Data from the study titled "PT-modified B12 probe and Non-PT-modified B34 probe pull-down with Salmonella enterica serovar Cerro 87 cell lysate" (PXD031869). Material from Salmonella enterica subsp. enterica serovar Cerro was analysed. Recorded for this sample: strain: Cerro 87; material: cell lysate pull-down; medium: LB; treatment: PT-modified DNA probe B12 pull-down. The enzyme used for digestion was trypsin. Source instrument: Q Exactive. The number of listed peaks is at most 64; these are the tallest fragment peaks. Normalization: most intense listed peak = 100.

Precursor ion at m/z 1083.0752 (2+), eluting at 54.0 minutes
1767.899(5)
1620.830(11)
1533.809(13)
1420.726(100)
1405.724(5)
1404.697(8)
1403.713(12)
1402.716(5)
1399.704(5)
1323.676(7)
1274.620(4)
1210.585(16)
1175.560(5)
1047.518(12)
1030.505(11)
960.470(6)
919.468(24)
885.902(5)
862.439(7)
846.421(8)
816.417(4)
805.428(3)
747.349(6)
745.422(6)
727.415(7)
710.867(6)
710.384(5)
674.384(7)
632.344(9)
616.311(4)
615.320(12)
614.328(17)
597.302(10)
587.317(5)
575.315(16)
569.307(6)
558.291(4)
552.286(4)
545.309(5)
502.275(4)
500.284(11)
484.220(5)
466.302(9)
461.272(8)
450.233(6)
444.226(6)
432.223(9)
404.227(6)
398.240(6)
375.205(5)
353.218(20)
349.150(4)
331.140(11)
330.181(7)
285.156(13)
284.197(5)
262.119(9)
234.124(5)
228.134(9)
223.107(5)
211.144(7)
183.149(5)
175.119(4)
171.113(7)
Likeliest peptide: IGLNFSLPLYQGGMVNSQVK
ID confidence: high, 99%
Formula: C98H157N25O28S
Calculated mass: 2164.1351 Da
Error: +0.4 ppm
Share of listed intensity explained: 70%
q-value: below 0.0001
Residues the ladder does not order: I1-G2, S17-K20
Matched peaks: 171.11 b2, 183.15 int(LP-CO), 211.14 int(LP), 228.13 int(LN), 234.12 int(NF-CO), 262.12 int(NF), 284.20 b3, 285.16 int(GLN), 331.14 int(NFS-H2O), 349.15 int(NFS), 375.21 int(LNF), 398.24 b4, 432.22 int(GLNF), 461.27 y4, 545.31 b5, 558.29 y5-NH3, 575.32 y5, 614.33 b6-H2O, 615.32 b6-NH3, 616.31 int(PLYQGG), 632.34 b6, 674.38 y6, 710.87 y13 2+, 727.42 b7-H2O, 745.42 b7, 805.43 y7, 862.44 y8, 919.47 y9, 1030.51 y10-NH3, 1047.52 y10, 1210.59 y11, 1323.68 y12, 1402.72 y13-H2O, 1420.73 y13, 1533.81 y14, 1620.83 y15, 1767.90 y16